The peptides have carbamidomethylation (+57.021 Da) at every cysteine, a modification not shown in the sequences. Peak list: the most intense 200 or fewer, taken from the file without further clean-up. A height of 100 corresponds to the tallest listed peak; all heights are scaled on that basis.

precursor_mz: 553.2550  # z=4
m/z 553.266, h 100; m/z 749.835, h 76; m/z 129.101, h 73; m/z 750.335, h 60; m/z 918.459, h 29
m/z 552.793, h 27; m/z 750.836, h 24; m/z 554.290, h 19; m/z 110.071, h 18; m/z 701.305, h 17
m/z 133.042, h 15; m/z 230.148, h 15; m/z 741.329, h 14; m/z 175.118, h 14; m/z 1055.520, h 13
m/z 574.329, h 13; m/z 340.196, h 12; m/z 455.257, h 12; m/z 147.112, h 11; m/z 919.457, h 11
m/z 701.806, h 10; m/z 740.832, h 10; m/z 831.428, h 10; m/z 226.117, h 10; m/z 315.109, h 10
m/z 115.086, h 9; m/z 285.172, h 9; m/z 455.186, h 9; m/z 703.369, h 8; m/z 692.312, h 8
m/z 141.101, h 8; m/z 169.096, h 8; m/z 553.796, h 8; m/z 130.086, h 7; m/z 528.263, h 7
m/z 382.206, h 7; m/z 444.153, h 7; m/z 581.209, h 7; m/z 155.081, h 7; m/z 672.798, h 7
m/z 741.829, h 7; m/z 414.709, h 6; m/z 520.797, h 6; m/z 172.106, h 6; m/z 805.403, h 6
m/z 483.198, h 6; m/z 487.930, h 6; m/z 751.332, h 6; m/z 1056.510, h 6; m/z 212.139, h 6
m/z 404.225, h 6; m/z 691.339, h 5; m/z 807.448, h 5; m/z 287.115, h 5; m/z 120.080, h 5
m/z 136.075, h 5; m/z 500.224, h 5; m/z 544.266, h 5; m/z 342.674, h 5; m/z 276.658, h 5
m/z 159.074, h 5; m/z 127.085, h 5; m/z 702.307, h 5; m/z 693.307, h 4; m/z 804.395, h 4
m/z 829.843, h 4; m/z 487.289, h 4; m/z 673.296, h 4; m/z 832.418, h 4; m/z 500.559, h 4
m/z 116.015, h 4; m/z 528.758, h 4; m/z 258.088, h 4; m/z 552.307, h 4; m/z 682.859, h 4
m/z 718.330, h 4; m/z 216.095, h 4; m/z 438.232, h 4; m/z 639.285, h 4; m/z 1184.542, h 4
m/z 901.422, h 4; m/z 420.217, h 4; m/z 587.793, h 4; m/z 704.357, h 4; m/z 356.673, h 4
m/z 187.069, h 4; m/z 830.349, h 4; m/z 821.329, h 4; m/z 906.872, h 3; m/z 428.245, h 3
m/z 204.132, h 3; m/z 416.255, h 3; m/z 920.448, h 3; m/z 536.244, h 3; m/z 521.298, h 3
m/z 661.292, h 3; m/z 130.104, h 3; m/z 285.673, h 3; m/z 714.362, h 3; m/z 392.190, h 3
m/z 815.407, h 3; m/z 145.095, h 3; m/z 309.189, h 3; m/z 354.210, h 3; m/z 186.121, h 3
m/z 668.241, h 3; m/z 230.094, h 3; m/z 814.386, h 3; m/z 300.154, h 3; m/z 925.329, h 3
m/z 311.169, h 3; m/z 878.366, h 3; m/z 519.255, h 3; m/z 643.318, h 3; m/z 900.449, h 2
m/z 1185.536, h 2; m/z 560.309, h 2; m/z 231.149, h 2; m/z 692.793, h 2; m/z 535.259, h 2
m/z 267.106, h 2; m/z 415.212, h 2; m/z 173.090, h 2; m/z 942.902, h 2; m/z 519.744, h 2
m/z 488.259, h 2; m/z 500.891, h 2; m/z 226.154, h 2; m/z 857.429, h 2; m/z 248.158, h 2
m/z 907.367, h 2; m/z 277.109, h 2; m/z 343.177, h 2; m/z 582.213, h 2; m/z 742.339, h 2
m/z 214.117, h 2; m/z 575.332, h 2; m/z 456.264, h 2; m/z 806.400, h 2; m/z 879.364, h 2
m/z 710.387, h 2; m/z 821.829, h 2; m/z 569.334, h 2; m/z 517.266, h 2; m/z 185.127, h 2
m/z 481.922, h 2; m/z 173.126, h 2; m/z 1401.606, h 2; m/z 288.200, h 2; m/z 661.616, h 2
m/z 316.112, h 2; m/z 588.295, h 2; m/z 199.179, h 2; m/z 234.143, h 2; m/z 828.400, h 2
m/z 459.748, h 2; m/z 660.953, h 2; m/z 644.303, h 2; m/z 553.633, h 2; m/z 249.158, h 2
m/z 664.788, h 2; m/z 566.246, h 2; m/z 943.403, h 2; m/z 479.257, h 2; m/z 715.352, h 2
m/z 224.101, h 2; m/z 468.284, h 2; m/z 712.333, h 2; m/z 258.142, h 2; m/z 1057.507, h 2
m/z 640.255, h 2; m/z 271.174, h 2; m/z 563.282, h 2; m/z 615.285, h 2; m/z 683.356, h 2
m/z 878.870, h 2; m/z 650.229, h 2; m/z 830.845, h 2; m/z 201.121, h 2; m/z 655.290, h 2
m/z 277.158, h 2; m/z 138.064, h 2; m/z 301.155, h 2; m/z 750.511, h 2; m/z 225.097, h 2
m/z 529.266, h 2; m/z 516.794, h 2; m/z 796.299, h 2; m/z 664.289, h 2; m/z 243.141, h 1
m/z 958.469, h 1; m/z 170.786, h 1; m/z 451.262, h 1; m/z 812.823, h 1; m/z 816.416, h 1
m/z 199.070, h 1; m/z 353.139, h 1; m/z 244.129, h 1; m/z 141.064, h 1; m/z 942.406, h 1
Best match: TKPAGPCPGCEHSQESAQLR (98%)
Molecular formula: C89H144N30O32S2; Theoretical neutral mass: 2209.0004 Da; Error: -4.3 ppm; Bonds covered: 18 of 19; Organism: Homo sapiens
Peak identities: y1 (175.118); y2 (288.200); y3 (416.255); y4 (487.289); y5 (574.329); y6 (703.369); y7 (831.428); y8 (918.459); y9 (1055.520); y9(2+) (528.263); y10 (1184.542); y11(2+) (672.798); y12 (1401.606); y12(2+) (701.305); y13(2+) (749.835); y13(3+) (500.224); y14(2+) (829.843); y15(2+) (878.366); y16(2+) (906.872); y17(2+) (942.406); y18(3+) (660.953); b2 (230.148); b5 (455.257); b6(2+) (276.658); b7 (712.333); b7(2+) (356.673); y2-17 (271.174); y7-17 (814.386); y8-18 (900.449); y8-17 (901.422); y9-18(2+) (519.255); y9-17(2+) (519.744); y11-17(2+) (664.289); y12-18(2+) (692.312); y12-17(2+) (692.793); y13-18(2+) (740.832); y13-17(2+) (741.329); y14-17(2+) (821.329); b2-18 (212.139); b3-18 (309.189); b5-17 (438.232); internal GP-28 (127.085); internal SA-18 (141.064); internal PA-28 (141.101); internal GP (155.081); internal SA (159.074); internal PA (169.096); internal SQ (216.095); internal HS (225.097); internal PAG (226.117); internal KP (226.154); internal PC-28 (230.094); internal PC (258.088); internal EH (267.106); internal GPC (315.109); internal KPAG (354.210); internal PGCE (444.153); internal PAGPC (483.198); internal PGCEH (581.209); internal PGCEHS (668.241); Imm-H (110.071); Imm-C(cam) (133.042); b2 M+1 (231.149); b6(2+) M+1 (277.158); internal GPC M+1 (316.112); b5 M+1 (456.264); y13(3+) M+1 (500.559); y13(3+) M+2 (500.891); y5 M+1 (575.332); internal PGCEH M+1 (582.213); y18(3+) M+1 (661.292); y11-17(2+) M+1 (664.788); y11(2+) M+1 (673.296); y12(2+) M+1 (701.806); y12(2+) M+2 (702.307); y13-17(2+) M+1 (741.829); y13(2+) M+1 (750.335); y13(2+) M+2 (750.836); y13(2+) M+3 (751.332); y14-17(2+) M+1 (821.829); y14(2+) M+1 (830.349); y14(2+) M+2 (830.845); y15(2+) M+1 (878.870); y15(2+) M+2 (879.364); y16(2+) M+1 (907.367); y8 M+1 (919.457); y17(2+) M+1 (942.902); y17(2+) M+2 (943.403); y10 M+1 (1185.536)

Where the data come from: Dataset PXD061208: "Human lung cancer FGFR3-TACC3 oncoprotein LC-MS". Organism of origin: Homo sapiens. The protease used was trypsin. Fragmentation: HCD; instrument: Orbitrap Exploris 480.